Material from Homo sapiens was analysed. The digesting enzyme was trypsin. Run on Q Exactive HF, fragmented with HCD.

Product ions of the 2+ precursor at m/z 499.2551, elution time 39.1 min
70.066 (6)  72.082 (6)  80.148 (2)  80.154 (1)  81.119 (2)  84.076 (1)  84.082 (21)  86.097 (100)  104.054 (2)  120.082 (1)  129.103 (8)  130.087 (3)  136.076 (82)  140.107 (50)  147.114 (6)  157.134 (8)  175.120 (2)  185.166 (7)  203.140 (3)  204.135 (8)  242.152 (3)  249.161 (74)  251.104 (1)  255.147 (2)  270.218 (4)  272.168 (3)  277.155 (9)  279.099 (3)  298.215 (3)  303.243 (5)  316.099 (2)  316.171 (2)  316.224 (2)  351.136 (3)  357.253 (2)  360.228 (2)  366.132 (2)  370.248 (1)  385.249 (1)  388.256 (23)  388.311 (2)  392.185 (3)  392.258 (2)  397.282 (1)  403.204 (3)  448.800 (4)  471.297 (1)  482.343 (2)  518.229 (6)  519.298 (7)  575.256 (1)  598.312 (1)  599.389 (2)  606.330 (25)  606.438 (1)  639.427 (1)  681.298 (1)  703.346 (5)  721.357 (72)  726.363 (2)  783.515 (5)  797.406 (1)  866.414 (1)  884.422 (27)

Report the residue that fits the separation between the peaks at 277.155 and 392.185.
The peaks are 115.030 apart, matching aspartate (D) with residue mass 115.027.

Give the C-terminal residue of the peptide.
K = lysine.

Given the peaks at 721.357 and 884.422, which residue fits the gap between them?
Delta = 163.065; match: tyrosine (Y) (residue mass 163.063).

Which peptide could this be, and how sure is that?
LYDSMK(prop)GK, probability 90%

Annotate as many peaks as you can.
ion	m/z
immonium K-NH3	84.08
immonium L/I	86.10
immonium M	104.05
y1-H2O	129.10
y1-NH3	130.09
immonium Y	136.08
y1	147.11
y2	204.14
int K(prop)G	242.15
a2	249.16
int YD-CO	251.10
b2	277.16
int YD	279.10
int MK(prop)	316.17
int YDS	366.13
y3-H2O	370.25
y3	388.26
b3	392.19
int SMK(prop)	403.20
int DSMK(prop)	518.23
y4	519.30
y5	606.33
y6-H2O	703.35
y6	721.36
y7-H2O	866.41
y7	884.42

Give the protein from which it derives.
Annexin A2 (ANXA2, P07355), residues 274 to 281; the same sequence is also encoded elsewhere (other genes: 1).

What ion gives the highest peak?
Ion: immonium L/I. m/z: 86.097. Corresponds to the immonium ion of leucine or isoleucine.

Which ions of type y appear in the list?
y1, y2, y3, y4, y5, y6 and y7.

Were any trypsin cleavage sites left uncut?
No.